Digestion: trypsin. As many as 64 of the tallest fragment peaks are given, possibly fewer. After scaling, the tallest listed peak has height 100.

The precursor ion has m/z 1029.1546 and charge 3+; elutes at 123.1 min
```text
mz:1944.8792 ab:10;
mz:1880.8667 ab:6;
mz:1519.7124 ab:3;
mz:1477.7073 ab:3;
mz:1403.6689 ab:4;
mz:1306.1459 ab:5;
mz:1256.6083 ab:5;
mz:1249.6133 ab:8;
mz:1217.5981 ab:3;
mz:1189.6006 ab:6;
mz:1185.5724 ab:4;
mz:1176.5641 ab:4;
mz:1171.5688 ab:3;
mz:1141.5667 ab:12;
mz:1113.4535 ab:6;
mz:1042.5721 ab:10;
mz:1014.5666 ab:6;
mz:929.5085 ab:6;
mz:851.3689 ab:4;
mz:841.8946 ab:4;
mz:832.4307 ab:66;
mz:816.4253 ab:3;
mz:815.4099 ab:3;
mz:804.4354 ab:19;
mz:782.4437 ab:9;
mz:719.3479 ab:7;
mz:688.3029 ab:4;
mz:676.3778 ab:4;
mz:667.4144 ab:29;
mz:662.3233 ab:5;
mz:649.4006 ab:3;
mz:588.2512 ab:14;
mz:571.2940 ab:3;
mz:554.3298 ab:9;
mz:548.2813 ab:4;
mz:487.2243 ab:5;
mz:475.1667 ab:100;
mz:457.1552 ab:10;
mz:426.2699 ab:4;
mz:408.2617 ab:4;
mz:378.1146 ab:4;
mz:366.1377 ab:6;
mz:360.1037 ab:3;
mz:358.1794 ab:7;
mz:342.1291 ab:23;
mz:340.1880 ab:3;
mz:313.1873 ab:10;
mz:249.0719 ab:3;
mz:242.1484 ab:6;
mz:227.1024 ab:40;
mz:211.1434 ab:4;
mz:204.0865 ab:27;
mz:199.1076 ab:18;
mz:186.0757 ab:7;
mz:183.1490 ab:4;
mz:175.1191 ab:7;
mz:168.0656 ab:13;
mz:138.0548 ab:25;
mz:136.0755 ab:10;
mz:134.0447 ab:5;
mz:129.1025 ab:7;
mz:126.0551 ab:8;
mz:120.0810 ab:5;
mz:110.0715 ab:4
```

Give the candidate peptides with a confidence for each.
- YREVNGLPIM[Oxidation]ESNYFDPSKIQLPEDD - almost certain

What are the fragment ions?
120.0810 = imm. F, 134.0447 = y1, 136.0755 = imm. Y, 183.1490 = internal LP-28, 199.1076 = internal PE-28, 211.1434 = internal LP, 227.1024 = internal PE, 242.1484 = internal IQ, 249.0719 = y2, 313.1873 = internal PSK, 340.1880 = internal LPE, 342.1291 = internal PED, 358.1794 = internal PIM[Oxidation], 360.1037 = y3-18, 378.1146 = y3, 426.2699 = internal PSKI, 457.1552 = y4-18, 475.1667 = y4, 487.2243 = internal PIM[Oxidation]E, 548.2813 = b4, 554.3298 = internal PSKIQ, 571.2940 = y10^2, 588.2512 = y5, 662.3233 = b5, 667.4144 = internal PSKIQL, 719.3479 = b6, 804.4354 = a7, 815.4099 = b7-17, 832.4307 = b7, 841.8946 = b14^2, 1014.5666 = a9, 1042.5721 = b9, 1141.5667 = y10, 1176.5641 = b20-18^2, 1185.5724 = b20^2, 1189.6006 = b10, 1249.6133 = b21^2, 1256.6083 = y11, 1306.1459 = b22^2, 1403.6689 = y12, 1519.7124 = b13, 1944.8792 = b16

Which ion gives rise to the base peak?
For m/z 475.1667, the assignment is y4: the last 4 residues (PEDD), charge 1+.

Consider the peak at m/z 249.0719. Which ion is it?
It is y2 at m/z 249.0719: the last 2 residues (DD), charge 1+.

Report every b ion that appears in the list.
b4, b5, b6, b7, b9, b10, b13, b14, b16, b20, b21 and b22.